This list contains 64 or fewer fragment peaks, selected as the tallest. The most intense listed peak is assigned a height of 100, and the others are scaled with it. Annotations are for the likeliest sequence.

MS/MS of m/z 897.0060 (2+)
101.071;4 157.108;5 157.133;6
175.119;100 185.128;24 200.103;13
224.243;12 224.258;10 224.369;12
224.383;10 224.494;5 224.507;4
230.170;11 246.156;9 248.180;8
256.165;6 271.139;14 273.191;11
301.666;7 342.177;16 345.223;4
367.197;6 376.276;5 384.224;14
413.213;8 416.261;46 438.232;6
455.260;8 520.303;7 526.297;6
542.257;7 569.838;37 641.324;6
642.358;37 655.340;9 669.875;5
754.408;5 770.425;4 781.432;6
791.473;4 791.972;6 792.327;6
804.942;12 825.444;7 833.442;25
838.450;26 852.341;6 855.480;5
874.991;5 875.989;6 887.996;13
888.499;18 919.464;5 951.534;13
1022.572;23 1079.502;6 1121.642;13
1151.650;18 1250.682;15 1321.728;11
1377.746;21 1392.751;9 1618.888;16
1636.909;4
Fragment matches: 175.119 y1 +R | 246.156 y2 +A | 345.223 y3 +V | 416.261 y4 +A | 642.358 y6 +PE | 855.480 y8 +GR | 520.303 y10++ +AL | 569.838 y11++ +V | 669.875 y13++ +AE | 804.942 y16++ +AQA | 185.128 b2 +IA | 256.165 b3 +A | 384.224 b4 +Q | 455.260 b5 +A | 526.297 b6 +A | 655.340 b7 +E | 754.408 b8 +V | 825.444 b9 +A | 1151.650 b12 +LGR | 1377.746 b14 +PE | 1618.888 b17 +AVA | 157.108 y1-H2O | 781.432 y7-NH3 | 838.450 y8-NH3 | 951.534 y9-NH3 | 1022.572 y10-NH3 | 1121.642 y11-NH3 | 1250.682 y12-NH3 | 1321.728 y13-NH3 | 1392.751 y14-NH3 | 367.197 b4-NH3 | 438.232 b5-NH3 | 157.133 a2 | 887.996 precursor-H2O++ | 200.103 AQ internal | 271.139 AAQ internal | 342.177 AAQA internal | 101.071 Q immonium | 888.499 precursor-H2O++ 13C
Matches:
1) IAAQAAEVALGRPEAVAR: confident, 99%
Error: +1.1 ppm | Bond coverage: 14 of 17 | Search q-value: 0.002 | Order taken from the database: I1-A2, G11-R12, P13-E14

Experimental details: The biological source of the sample is Oceanidesulfovibrio marinus. Sample details: run type: fraction series; strain: CS1; material: cells. Proteins were cut into peptides with trypsin. Mass spectrometer: Q Exactive Plus. Fragmentation method: HCD.